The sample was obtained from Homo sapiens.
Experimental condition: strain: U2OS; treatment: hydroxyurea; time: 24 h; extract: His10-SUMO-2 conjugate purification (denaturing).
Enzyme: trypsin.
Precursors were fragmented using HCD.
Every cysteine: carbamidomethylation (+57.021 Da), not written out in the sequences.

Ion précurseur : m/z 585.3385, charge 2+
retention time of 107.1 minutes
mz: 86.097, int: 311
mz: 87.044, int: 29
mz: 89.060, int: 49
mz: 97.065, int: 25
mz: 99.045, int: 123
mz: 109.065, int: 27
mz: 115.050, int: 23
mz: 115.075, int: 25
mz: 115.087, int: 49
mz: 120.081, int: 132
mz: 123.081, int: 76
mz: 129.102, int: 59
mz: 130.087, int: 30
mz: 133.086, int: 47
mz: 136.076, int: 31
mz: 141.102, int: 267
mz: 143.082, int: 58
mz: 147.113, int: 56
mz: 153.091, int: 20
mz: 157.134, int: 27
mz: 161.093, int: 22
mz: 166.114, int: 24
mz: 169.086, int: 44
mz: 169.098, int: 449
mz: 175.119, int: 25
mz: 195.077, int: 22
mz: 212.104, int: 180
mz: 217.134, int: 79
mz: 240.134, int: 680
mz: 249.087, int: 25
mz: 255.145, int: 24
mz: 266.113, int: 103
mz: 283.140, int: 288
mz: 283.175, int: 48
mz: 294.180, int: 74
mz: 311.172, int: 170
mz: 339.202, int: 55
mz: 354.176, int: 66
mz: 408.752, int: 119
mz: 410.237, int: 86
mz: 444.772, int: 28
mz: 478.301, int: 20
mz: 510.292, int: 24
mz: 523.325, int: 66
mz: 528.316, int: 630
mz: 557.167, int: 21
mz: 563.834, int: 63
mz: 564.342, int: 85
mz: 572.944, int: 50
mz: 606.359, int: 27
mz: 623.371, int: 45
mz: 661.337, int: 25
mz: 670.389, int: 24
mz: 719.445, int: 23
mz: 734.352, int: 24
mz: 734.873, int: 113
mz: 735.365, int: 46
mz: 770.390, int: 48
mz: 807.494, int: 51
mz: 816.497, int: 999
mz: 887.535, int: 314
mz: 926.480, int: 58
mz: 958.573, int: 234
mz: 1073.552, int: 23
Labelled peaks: 147.113 y1 +K, 294.180 y2 +F, 478.301 y4 +AI, 606.359 y5 +Q, 719.445 y6 +L, 816.497 y7 +P, 408.752 y7²⁺, 887.535 y8 +A, 958.573 y9 +A, 528.316 y10²⁺ +P, 115.050 b1 +(+43.01)-A, 212.104 b2 +P, 283.140 b3 +A, 354.176 b4 +A, 129.102 y1-H2O, 130.087 y1-NH3, 255.145 a3, 115.087 internal AA-CO, 141.102 internal PA-CO, 143.082 internal AA, 169.098 internal PA, 240.134 internal PAA, 339.202 internal PLQ, 410.237 internal APLQ, 523.325 internal PLQAI, 670.389 internal PLQAIF, 86.097 imm(L/I), 120.081 imm(F)
Best hit: (+43.01)-APAAPLQAIFK
Estimated probability: 99%
Molecular formula: C55H88N14O14
Bonds covered: 9 of 10
Source protein: Ras-responsive element-binding protein 1 (RREB1, Q92766)
Organism: Homo sapiens
Observed mass: 1168.662 Da